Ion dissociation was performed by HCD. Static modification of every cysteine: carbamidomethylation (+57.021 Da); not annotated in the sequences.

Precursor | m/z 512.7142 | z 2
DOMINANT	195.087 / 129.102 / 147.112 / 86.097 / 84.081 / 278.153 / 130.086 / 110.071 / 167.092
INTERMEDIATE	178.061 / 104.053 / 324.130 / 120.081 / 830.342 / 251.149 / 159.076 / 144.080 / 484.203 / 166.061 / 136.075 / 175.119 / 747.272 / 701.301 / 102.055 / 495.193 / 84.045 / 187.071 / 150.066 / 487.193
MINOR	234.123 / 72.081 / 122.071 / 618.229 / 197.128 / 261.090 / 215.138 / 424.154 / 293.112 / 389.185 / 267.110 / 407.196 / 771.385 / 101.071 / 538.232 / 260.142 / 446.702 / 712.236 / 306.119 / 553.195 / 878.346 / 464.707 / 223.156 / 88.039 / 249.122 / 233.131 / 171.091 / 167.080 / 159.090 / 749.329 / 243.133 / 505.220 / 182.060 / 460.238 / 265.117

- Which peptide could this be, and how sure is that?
  GHEYMEMK (0.99)

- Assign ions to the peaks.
  84.045,imm. E-H2O
84.081,imm. K-NH3
102.055,imm. E
104.053,imm. M
110.071,imm. H
129.102,y1-H2O+
130.086,y1-NH3+
136.075,imm. Y
147.112,y1+
167.092,a2+
195.087,b2+
260.142,y2-H2O+
261.090,int. ME
265.117,int. EY-CO
267.110,int. HE
278.153,y2+
293.112,int. EY
306.119,b3-H2O+
324.130,b3+
389.185,y3-H2O+
407.196,y3+
424.154,int. EYM
484.203,y7++
487.193,b4+
538.232,y4+
553.195,int. EYME
618.229,b5+
701.301,y5+
747.272,b6+
830.342,y6+

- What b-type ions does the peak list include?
  b2, b3, b4, b5 and b6.

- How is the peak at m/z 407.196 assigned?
  The ion y3+ gives the peak at m/z 407.196; it corresponds to the last 3 residues (EMK), charge 1+.